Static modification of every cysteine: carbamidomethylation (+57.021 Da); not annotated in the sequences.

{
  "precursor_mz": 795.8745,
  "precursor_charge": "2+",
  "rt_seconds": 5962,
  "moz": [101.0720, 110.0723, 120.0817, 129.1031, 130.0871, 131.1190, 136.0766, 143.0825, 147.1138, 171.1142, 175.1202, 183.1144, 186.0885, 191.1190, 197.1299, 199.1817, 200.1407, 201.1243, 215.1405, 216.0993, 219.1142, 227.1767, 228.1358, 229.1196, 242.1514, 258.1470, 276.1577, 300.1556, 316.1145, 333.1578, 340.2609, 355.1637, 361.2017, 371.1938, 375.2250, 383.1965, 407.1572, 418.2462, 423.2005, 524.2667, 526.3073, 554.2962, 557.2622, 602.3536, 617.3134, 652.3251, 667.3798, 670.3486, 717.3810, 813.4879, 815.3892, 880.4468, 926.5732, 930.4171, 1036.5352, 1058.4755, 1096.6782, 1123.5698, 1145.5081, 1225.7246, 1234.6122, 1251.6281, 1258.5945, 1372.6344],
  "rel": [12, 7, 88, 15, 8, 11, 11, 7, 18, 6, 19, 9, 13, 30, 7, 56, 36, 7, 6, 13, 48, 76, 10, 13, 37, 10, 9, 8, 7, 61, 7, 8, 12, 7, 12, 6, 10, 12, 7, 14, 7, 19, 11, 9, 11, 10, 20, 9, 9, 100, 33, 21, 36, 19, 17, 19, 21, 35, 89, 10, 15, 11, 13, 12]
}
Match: FANISQDYQYWR
Match confidence: 0.99
Other contenders: none
Mods: none | Formula: C74H99N19O21 | Mass error: +5.1 ppm | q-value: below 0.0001 | From protein: ATP-binding cassette family ATPase (KRE30, Q5A2T2) | Protein positions: 484-495 | Measured neutral mass: 1589.734 Da
Annotation: 175.1202 is y(1) | 361.2017 is y(2) | 524.2667 is y(3) | 652.3251 is y(4) | 815.3892 is y(5) | 930.4171 is y(6) | 1058.4755 is y(7) | 1145.5081 is y(8) | 1258.5945 is y(9) | 1372.6344 is y(10) | 219.1142 is b(2) | 333.1578 is b(3) | 191.1190 is a(2) | 407.1572 is QDY internal | 101.0720 is Q immonium | 120.0817 is F immonium | 136.0766 is Y immonium
Apparently also in the isolation window: LLIQSGVYDQVVEK (2+), giving 147.1138 is y(1) | 227.1767 is b(2) | 276.1577 is y(2) | 340.2609 is b(3) | 375.2250 is y(3) | 602.3536 is y(5) | 717.3810 is y(6) | 880.4468 is y(7) | 1036.5352 is y(9) | 1123.5698 is y(10) | 1251.6281 is y(11)

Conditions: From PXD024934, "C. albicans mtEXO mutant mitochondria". Sample source (organism): Candida albicans. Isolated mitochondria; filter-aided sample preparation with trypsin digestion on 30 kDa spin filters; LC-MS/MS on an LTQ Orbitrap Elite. Experimental condition: material: isolated mitochondria; extract: FASP trypsin digest. Proteins were digested with trypsin. Instrument used: LTQ Orbitrap Elite. Fragmentation used: HCD.